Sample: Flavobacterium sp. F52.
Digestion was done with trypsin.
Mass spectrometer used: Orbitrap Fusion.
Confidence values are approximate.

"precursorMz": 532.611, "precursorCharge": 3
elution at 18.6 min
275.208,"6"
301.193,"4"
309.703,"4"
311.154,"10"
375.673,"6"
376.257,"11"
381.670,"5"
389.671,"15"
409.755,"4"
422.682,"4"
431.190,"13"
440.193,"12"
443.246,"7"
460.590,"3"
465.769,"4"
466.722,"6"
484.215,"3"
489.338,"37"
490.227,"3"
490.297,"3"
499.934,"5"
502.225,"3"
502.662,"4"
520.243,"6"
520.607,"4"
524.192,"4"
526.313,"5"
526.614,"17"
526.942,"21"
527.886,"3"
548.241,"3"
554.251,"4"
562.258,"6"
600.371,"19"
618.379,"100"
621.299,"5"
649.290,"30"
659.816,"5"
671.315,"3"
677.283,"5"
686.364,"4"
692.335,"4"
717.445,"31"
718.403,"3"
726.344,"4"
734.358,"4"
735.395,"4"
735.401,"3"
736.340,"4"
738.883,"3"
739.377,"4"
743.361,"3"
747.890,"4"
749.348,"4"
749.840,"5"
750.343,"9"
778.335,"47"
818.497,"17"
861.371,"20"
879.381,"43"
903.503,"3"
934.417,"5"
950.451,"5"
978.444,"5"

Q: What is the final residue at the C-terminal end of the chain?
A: K = lysine.

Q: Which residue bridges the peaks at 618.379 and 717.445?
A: The gap is 99.066, which matches valine (V), residue mass 99.068.

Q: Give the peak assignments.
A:
- 275.208: y2 +KK
- 376.257: y3 +T
- 489.338: y4 +L
- 618.379: y5 +E
- 717.445: y6 +V
- 818.497: y7 +T
- 409.755: y7^2
- 460.590: y11^3
- 747.890: y12^2 +D
- 502.225: b4
- 649.290: b5 +F
- 778.335: b6 +E
- 389.671: b6^2
- 879.381: b7 +T
- 440.193: b7^2
- 978.444: b8 +V
- 554.251: b9^2 +E
- 600.371: y5-18
- 738.883: y12-18^2
- 739.377: y12-17^2
- 484.215: b4-18
- 861.371: b7-18
- 431.190: b7-18^2
- 621.299: a5
- 750.343: a6
- 950.451: a8
- 526.614: precursor-18^3
- 526.942: precursor-17^3
- 443.246: int TVEL
- 548.241: int DREF
- 562.258: int REFE

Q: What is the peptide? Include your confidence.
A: TDREFETVELTKK
Match confidence: 99%
Close rivals: none close